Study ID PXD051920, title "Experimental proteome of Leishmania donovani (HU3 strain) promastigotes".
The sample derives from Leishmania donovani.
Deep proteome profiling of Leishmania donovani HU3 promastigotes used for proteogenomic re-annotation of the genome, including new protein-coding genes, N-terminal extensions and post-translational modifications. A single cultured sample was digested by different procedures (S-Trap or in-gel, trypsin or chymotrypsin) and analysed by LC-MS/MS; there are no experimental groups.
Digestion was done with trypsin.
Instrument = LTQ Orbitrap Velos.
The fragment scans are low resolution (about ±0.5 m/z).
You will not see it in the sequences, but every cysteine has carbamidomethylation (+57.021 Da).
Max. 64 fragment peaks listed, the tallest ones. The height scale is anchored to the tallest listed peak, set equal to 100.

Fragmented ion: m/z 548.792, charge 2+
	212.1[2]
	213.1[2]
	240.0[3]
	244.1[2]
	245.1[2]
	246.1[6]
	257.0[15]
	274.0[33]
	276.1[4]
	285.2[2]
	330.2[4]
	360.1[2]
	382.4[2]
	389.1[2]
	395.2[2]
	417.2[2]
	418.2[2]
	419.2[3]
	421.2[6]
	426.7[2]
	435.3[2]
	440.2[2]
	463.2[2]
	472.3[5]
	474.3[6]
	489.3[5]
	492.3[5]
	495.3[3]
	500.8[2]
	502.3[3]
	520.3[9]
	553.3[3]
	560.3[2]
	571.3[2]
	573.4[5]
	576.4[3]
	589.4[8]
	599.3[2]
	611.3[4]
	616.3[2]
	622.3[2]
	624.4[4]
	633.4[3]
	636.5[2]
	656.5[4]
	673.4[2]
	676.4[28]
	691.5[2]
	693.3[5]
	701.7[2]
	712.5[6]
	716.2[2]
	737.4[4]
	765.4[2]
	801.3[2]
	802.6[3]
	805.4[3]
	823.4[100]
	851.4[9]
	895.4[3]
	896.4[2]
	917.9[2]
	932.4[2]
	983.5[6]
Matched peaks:
246.1: a2
274.0: b2
276.1: y2
389.1: y3
421.2: b3
492.3: y8 2+
502.3: y4
571.3: y5-H2O
589.4: y5
676.4: y6
805.4: y7-H2O
823.4: y7
932.4: b8-H2O
983.5: y8
Potential peptides:
#1 LCFSSLLEK (confidence 99%)
Formula: C49H81N11O15S; Theoretical neutral mass: 1095.5634 Da; Explained intensity: 56%; Cleavages seen: 7 of 8; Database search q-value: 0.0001; From protein: Hypothetical_protein_conserved (CGC20_14150, A0A3S7XA59); Species: Leishmania donovani; Measured neutral mass: 1095.569 Da; Residues the ladder does not order: E8-K9